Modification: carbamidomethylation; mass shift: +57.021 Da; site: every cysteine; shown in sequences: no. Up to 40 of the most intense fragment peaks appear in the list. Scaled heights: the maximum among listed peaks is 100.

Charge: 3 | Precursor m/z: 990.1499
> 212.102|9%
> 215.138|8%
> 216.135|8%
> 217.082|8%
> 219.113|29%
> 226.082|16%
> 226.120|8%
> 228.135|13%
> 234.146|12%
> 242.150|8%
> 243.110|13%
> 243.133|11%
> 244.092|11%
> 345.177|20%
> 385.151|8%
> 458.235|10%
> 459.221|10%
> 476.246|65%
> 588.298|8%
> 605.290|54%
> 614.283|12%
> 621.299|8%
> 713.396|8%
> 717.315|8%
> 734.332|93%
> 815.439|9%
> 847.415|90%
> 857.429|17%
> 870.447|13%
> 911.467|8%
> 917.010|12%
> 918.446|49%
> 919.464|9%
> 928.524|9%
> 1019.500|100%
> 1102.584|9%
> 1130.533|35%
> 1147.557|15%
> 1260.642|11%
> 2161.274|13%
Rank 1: AFINGNTGVVFGEWSEIQTAIEENQSK
Match probability: 90%
Elemental formula: C131H198N34O45; Calculated monoisotopic mass: 2967.4250 Da; Precursor error: +1.0 ppm; Cleavages seen: 10 of 26; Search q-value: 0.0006; Observed mass: 2967.428 Da
Peak identities: y9 (1019.500), y6 (734.332), y7 (847.415), y4 (476.246), y5 (605.290), y8 (918.446), y10-17 (1130.533), b2 (219.113), y3-17 (345.177), int EN-18 (226.082), y10 (1147.557), int NQ (243.110), int IN (228.135), y2 (234.146), int EN (244.092), int EI (243.133), y11 (1260.642), y4-18 (458.235), y4-17 (459.221), int EI-28 (215.138), int IQ (242.150), y2-18 (216.135), int SE (217.082)

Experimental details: Recorded for this sample: organism: Bacillus sp. Protein cleavage by trypsin.